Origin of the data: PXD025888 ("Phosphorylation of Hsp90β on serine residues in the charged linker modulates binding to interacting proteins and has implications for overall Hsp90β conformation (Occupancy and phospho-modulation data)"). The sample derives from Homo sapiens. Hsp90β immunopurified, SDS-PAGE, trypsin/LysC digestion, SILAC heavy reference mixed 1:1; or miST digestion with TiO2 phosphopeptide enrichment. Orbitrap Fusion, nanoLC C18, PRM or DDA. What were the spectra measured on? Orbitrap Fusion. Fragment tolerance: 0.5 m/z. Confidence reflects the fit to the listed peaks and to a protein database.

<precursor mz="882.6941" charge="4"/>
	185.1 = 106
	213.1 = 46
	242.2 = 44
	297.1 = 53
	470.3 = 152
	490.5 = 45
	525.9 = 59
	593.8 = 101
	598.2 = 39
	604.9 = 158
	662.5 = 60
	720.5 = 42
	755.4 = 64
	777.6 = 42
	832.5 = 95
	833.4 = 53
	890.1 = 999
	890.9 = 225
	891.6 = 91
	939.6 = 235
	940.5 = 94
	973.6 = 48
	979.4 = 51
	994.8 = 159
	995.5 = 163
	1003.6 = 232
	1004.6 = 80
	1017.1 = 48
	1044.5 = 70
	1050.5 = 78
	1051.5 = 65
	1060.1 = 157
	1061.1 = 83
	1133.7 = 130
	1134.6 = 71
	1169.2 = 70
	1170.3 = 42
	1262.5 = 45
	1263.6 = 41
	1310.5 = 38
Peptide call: none found
Precursor neutral mass: 3526.747 Da